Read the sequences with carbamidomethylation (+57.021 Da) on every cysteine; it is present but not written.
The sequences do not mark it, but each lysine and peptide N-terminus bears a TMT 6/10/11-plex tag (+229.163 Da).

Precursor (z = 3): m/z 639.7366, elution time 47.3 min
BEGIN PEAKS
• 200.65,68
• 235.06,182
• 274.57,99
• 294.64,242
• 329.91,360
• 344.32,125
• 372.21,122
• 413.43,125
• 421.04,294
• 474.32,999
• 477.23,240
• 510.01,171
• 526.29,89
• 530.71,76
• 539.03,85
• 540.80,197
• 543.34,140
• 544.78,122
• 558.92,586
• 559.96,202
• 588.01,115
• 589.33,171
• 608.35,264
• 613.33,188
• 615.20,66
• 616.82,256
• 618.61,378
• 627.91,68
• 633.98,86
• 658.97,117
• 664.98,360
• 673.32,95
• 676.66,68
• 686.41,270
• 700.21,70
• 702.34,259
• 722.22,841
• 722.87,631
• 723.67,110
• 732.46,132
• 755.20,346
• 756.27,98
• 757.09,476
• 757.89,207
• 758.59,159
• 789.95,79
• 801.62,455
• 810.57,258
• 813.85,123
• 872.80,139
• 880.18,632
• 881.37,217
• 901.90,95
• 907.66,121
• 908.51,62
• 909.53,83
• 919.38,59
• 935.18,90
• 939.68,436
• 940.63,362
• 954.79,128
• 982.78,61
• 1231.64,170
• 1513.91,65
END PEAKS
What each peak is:
474.32  y4
722.22  b9^2
558.92  b6^2
757.09  b10-18^2
801.62  y7
664.98  b8^2
421.04  b4^2
686.41  b2
608.35  b7^2
702.34  y6
616.82  y11^2
477.23  b5^2
589.33  y5
1231.64  y11
633.98  precursor-18^3
1513.91  b10-17
Call: KVPGLYVIDSIVR, 99%
Calculated monoisotopic mass: 1916.1865 Da; Matched intensity: 41%; Bond coverage: 7 of 12; Order taken from the database: K1-V2, P3-G4, S10-R13

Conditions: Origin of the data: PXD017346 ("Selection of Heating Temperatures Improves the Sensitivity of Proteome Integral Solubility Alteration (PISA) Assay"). Species: Homo sapiens. Conditions of this sample: material: cell line lysate. enzyme=trypsin. Fragmentation: CID; instrument: Orbitrap Fusion. MS2 resolution: low (0.5 m/z tolerance).